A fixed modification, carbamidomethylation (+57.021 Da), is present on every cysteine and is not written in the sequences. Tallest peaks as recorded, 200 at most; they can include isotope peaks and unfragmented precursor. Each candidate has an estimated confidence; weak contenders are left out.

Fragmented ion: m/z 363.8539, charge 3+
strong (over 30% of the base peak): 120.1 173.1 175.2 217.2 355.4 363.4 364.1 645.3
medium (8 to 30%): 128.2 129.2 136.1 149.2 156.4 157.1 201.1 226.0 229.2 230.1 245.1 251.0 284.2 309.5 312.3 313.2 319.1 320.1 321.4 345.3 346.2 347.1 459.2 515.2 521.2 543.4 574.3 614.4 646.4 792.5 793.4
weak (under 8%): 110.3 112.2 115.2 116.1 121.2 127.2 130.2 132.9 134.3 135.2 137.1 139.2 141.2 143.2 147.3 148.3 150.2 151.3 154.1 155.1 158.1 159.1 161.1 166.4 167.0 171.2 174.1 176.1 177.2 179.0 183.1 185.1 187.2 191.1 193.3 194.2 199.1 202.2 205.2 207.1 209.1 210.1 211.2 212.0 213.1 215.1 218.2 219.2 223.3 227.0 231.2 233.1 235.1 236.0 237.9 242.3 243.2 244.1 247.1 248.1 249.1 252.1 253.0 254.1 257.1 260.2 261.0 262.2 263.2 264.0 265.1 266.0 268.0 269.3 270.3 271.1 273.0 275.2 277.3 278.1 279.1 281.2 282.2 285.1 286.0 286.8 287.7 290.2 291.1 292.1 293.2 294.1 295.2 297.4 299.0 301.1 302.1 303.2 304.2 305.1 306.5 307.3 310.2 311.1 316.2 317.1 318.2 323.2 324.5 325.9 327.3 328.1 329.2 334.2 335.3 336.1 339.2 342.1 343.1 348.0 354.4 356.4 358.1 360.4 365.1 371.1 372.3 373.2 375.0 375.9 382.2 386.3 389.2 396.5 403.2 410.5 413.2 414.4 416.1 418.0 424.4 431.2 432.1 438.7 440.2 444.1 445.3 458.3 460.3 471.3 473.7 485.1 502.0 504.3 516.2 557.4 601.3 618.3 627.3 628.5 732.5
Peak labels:
173.1	a(2)
120.1	immonium F
175.2	y(1)
645.3	y(5)
459.2	y(3)
312.3	y(2)
792.5	y(6)
230.1	y(3)++
574.3	y(4)
646.4	y(5) 13C
201.1	b(2)
793.4	y(6) 13C
460.3	y(3) 13C
Ranking:
  SIPFADFHR (confidence 99%)
Modified residues: none
Molecular formula: C51H72N14O13
Calculated mass: 1088.5403 Da
Precursor mass error: -0.4 ppm
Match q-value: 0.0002
Measured neutral mass: 1088.540 Da
Stretches of unproven order: S1-I2

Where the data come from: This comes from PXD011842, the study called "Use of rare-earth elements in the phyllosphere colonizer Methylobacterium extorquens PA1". Organism of origin: Methylorubrum extorquens PA1. Experimental condition: strain: PA1; material: bacterial cells; setting: in planta (Arabidopsis thaliana phyllosphere). The proteins underwent trypsin digestion. Acquired on Orbitrap Fusion with HCD. Fragment tolerance: 0.5 m/z.